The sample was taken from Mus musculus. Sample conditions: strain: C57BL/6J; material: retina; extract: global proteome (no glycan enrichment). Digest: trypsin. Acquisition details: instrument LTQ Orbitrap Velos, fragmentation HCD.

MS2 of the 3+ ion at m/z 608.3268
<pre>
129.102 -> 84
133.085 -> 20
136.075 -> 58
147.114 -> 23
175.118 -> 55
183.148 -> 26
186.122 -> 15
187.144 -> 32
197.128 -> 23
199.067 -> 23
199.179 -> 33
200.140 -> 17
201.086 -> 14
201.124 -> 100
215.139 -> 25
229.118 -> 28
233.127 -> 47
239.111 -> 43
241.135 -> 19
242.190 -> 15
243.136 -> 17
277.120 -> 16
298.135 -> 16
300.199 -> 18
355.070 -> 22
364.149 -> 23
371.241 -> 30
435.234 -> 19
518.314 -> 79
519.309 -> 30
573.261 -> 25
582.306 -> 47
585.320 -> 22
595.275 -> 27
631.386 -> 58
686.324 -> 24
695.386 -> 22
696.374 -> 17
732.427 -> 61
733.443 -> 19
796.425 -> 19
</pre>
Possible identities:
* DILKDEEALTLFLM(ox)R | 0.99
Molecular formula: C81H135N19O26S; Calculated monoisotopic mass: 1821.9546 Da; Mass error: +2.2 ppm; Backbone bonds with an ion: 7 of 14; Order not shown by the fragments: D1-I2, L3-D5, E6-L9, L13-M14
Ions assigned:
- 175.118: y1+
- 201.124: a2+
- 229.118: b2+
- 435.234: y3+
- 582.306: y4+
- 585.320: b5+
- 631.386: y5-CH4SO+
- 695.386: y5+
- 796.425: y6+